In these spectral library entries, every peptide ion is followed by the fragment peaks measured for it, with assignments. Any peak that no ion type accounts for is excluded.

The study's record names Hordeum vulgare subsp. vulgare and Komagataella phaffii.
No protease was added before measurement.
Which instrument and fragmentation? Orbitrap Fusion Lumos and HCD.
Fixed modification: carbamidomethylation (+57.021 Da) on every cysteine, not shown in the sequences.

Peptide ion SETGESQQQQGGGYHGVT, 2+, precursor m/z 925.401
110.071(31) <immonium H>
159.076(24) <int(TG)>
187.071(24) <int(GE)>
189.087(38) <a2>
216.098(21) <int(SQ)>
217.082(71) <b2>
288.120(38) <int(ETG)>
300.120(14) <b3-H2O>
318.130(21) <b3>
344.157(17) <int(SQQ)>
357.141(32) <b4-H2O>
375.153(29) <b4>
413.216(50) <y4>
486.185(25) <b5-H2O>
504.197(19) <b5>
633.299(15) <y6>
690.319(29) <y7>
747.345(100) <y8>
857.393(18) <y9-H2O>
858.379(53) <y9-NH3>
875.402(31) <y9>
985.451(26) <y10-H2O>
986.438(54) <y10-NH3>
1003.462(30) <y10>
1113.513(15) <y11-H2O>
1114.495(51) <y11-NH3>
1131.521(28) <y11>
1242.552(32) <y12-NH3>
1259.571(15) <y12>
1329.580(23) <y13-NH3>
1346.613(61) <y13>
P(correct): 0.99

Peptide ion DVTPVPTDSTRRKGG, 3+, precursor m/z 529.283
169.134(13) <int(PV-CO)>
171.113(3) <int(TP-CO)>
187.108(51) <a2>
197.129(7) <int(PV)>
199.108(4) <int(TP)>
215.103(27) <b2>
298.177(3) <int(VTP)>
314.136(3) <int(PTD)>
316.151(10) <b3>
381.224(21) <y7^2>
424.235(6) <y12^3>
430.226(2) <y8-NH3^2>
438.737(10) <y8^2>
457.918(7) <y13^3>
489.262(2) <y9^2>
510.257(2) <int(PVPTD)>
523.280(7) <prec-H2O^3>
537.788(76) <y10^2>
587.322(15) <y11^2>
626.844(6) <y12-H2O^2>
635.849(100) <y12^2>
677.367(3) <y13-H2O^2>
677.865(3) <y13-NH3^2>
686.373(36) <y13^2>
761.439(8) <y7>
1057.540(3) <y10-NH3>
1074.564(2) <y10>
P(correct): 0.99